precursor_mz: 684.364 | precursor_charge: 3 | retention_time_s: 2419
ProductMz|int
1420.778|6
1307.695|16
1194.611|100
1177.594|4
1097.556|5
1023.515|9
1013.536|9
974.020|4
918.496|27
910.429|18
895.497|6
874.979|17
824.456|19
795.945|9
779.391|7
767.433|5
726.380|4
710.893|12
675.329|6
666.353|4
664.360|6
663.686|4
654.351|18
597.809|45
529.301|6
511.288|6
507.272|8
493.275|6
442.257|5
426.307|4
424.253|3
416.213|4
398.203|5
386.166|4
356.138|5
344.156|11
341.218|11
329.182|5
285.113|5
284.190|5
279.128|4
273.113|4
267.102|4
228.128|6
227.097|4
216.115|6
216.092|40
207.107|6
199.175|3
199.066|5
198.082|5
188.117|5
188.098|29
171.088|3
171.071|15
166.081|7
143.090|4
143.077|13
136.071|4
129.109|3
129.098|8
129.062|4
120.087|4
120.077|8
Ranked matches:
1) NTSTGGLLLPSDTKRSQIY	secure, 99%
Modifications: none
Calculated mass: 2050.0695 Da
Cleavages seen: 11 of 18
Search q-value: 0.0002
Measured neutral mass: 2050.070 Da
Peak assignments: 329.182 internal SQI, 341.218 internal GGLL, 386.166 b4-H2O, 597.809 y10++, 654.351 y11++, 666.353 y5, 710.893 y12++, 726.380 b8-H2O, 767.433 y13++, 795.945 y14++, 824.456 y15++, 874.979 y16++, 895.497 y7, 918.496 y17++, 1097.556 y9, 1177.594 y10-NH3, 1194.611 y10, 1307.695 y11, 1420.778 y12

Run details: Taxonomy: Homo sapiens. The sample: strain: HEK 293T; extract: chymotrypsin digest. The peptides result from digestion with chymotrypsin. Spectra were recorded on Q Exactive using HCD fragmentation.